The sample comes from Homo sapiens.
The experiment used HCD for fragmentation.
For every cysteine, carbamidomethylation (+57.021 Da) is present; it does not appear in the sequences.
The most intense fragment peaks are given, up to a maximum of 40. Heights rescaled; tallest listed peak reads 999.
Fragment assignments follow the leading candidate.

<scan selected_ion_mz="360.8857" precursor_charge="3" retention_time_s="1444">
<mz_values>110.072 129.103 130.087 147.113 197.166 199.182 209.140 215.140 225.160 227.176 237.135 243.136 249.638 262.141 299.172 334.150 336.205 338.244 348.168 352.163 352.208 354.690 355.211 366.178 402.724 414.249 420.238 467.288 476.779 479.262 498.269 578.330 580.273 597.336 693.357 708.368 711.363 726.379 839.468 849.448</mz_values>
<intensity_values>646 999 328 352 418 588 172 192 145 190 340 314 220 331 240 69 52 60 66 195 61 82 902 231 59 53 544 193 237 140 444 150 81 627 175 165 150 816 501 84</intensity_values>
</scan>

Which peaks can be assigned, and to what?
y1 (147.113); y2 (262.141); y4 (498.269); y4^2 (249.638); y5 (597.336); y5^2 (299.172); y6 (726.379); y7 (839.468); y7^2 (420.238); y8^2 (476.779); y1-H2O (129.103); y1-NH3 (130.087); y6-H2O (708.368); y6-H2O^2 (354.690); b2-NH3 (225.160); b3-NH3 (338.244); b4-NH3 (467.288); b6-NH3^2 (352.208); p-NH3^3 (355.211); int IL-CO (199.182); int VH-CO (209.140); int LE-CO (215.140); int IL (227.176); int VH (237.135); int LE (243.136); int VHV (336.205); int EVH-H2O (348.168); int HVD (352.163); int EVH (366.178); int LEVH (479.262); imm. H (110.072)

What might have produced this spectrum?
{"KILEVHVDK": "99%"}

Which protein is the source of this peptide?
DnaJ homolog subfamily A member 2 (DNAJA2, O60884), residues 215 to 223.